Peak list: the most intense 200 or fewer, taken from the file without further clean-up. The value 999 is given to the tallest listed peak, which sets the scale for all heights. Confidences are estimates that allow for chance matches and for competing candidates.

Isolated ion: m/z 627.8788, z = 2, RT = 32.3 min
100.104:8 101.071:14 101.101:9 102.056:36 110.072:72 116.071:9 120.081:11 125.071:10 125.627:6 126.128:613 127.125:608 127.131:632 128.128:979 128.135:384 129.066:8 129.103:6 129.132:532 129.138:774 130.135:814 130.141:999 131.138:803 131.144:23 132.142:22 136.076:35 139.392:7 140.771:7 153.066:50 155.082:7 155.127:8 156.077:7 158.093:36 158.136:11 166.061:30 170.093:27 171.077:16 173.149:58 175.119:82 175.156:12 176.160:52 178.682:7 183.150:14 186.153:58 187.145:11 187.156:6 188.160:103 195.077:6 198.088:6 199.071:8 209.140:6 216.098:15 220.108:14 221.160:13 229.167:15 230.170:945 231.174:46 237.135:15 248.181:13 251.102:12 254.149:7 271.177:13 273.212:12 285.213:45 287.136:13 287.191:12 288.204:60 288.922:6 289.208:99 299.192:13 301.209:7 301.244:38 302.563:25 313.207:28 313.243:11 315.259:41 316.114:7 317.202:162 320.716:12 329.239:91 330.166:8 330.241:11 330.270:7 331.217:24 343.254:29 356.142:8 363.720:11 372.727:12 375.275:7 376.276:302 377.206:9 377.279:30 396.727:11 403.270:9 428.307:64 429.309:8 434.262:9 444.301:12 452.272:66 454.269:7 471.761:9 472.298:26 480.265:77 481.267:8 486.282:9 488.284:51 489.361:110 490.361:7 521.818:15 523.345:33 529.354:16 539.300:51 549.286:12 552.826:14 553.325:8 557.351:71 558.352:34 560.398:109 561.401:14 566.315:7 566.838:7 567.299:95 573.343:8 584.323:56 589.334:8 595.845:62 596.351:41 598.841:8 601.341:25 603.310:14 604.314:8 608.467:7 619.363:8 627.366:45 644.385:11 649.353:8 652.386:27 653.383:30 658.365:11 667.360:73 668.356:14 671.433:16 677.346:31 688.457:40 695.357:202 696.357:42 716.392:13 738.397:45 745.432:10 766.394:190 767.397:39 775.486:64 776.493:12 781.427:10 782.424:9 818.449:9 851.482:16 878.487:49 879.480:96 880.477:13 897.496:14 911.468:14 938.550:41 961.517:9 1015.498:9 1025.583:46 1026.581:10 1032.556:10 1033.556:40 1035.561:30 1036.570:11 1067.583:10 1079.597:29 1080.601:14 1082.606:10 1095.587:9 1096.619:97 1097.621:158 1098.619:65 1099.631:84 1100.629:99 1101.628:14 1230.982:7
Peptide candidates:
1) [+229.1629]-SYSQALK[+229.1629] [high]
Modifications: a TMT 6/10/11-plex tag on the N-terminus and a TMT 6/10/11-plex tag on K7; Formula: C51[13C]8H97N11[15N]2O16; Error: +3.6 ppm; Stretches of unproven order: none
Assignments: 376.276: y1, 489.361: y2, 560.398: y3, 688.457: y4, 775.486: y5, 938.550: y6, 317.202: b1, 480.265: b2, 567.299: b3, 695.357: b4, 766.394: b5, 879.480: b6, 671.433: y4-NH3, 549.286: b3-H2O, 677.346: b4-H2O, 289.208: a1, 452.272: a2, 539.300: a3, 667.360: a4, 738.397: a5, 851.482: a6, 619.363: precursor-NH3^2, 287.136: int(SQA), 101.071: immonium Q, 136.076: immonium Y, 230.170: whole tag, 126.128: reporter ion, 127.125: reporter ion, 127.131: reporter ion, 128.128: reporter ion, 128.135: reporter ion, 129.132: reporter ion, 129.138: reporter ion, 130.135: reporter ion, 130.141: reporter ion, 131.138: reporter ion, 131.144: reporter ion, 132.142: reporter ion+i, 231.174: whole tag+i, 377.279: y1+i, 481.267: b2+i, 490.361: y2+i, 561.401: y3+i, 696.357: b4+i, 767.397: b5+i, 776.493: y5+i, 880.477: b6+i

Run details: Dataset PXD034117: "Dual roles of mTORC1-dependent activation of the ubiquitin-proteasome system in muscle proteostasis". Species of origin: Mus musculus. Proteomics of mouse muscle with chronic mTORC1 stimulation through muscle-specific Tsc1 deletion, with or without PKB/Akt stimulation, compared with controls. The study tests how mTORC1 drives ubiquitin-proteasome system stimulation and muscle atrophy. Recorded for this sample: material: skeletal muscle. The enzyme used for digestion was trypsin. The mass spectrometer was Q Exactive HF.